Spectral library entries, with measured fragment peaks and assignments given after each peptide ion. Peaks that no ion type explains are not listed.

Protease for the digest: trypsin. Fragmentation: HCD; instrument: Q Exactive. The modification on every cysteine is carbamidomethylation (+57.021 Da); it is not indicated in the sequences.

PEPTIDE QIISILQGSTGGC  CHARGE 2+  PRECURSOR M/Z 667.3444
-----
101.071 158 <a1+>
133.043 243 <immonium C(cam)>
179.048 1000 <y1+>
214.155 314 <a2+>
236.070 462 <y2+>
242.149 381 <b2+>
293.091 267 <y3+>
355.233 125 <b3+>
394.138 154 <y4+>
424.255 164 <b4-H2O+>
537.339 128 <b5-H2O+>
-----
Est. probability: 0.99

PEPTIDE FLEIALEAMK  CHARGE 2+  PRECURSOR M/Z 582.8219
-----
84.045 44 <immonium E-H2O>
84.081 89 <immonium K-NH3>
86.097 666 <immonium L/I>
102.055 64 <immonium E>
120.081 1000 <immonium F>
129.102 115 <y1-H2O+>
130.086 58 <y1-NH3+>
147.113 115 <y1+>
157.133 42 <int IA-CO>
185.128 76 <int IA>
215.139 80 <int LE-CO>
233.165 718 <a2+>
243.134 105 <int LE>
261.160 234 <b2+>
278.153 47 <y2+>
314.171 107 <int EIA>
349.190 111 <y3+>
385.208 49 <int ALEA>
390.203 63 <b3+>
478.233 61 <y4+>
591.316 73 <y5+>
662.354 131 <y6+>
775.436 126 <y7+>
886.464 34 <y8-H2O+>
904.481 212 <y8+>
1017.566 33 <y9+>
-----
Est. probability: 0.99

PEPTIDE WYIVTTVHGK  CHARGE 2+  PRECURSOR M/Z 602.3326
-----
84.081 473 <immonium K-NH3>
86.097 1000 <immonium L/I>
110.072 553 <immonium H>
129.102 710 <y1-H2O+>
130.086 132 <y1-NH3+>
136.076 707 <immonium Y>
147.113 189 <y1+>
159.092 425 <immonium W>
185.165 176 <int IV-CO>
195.088 101 <int HG>
201.123 226 <int VT>
204.134 179 <y2+>
213.160 136 <int IV>
322.155 694 <a2+>
341.193 383 <y3+>
350.150 390 <b2+>
642.358 193 <y6+>
741.424 252 <y7+>
854.508 337 <y8+>
-----
Est. probability: 0.99

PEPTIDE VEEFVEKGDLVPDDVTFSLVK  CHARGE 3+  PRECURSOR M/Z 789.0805
-----
185.092 152 <int PD-CO>
201.123 460 <a2+>
213.087 206 <int PD>
215.139 69 <y4-NH3++>
229.118 533 <b2+>
240.134 124 <int EK-H2O>
246.181 76 <y2+>
258.144 72 <int EK>
286.140 66 <int GDL>
328.114 504 <int PDD>
358.161 153 <b3+>
427.183 201 <int VPDD>
505.229 283 <b4+>
560.798 663 <y10++>
604.298 73 <b5+>
675.298 74 <int PDDVTF>
694.414 376 <y6+>
733.337 75 <b6+>
793.483 120 <y7+>
908.510 263 <y8+>
1023.536 442 <y9+>
1033.484 382 <b9+>
1060.551 134 <y19-NH3++>
1120.591 1000 <y10+>
1146.569 344 <b10+>
1245.635 74 <b11+>
-----
Est. probability: 0.99

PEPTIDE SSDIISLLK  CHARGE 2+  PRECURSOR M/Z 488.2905
-----
84.081 107 <immonium K-NH3>
86.097 1000 <immonium L/I>
129.102 164 <y1-H2O+>
130.086 140 <y1-NH3+>
147.076 882 <a2+>
147.113 267 <y1+>
157.061 262 <b2-H2O+>
175.071 515 <b2+>
201.123 367 <int IS>
227.175 58 <int II>
229.118 149 <int DI>
260.197 213 <y2+>
272.088 333 <b3-H2O+>
290.098 376 <b3+>
296.197 141 <int IIS-H2O>
314.207 138 <int IIS>
342.202 60 <int DII>
373.281 85 <y3+>
429.235 75 <int SDII>
460.313 264 <y4+>
573.397 355 <y5+>
686.481 136 <y6+>
801.507 265 <y7+>
-----
Est. probability: 0.99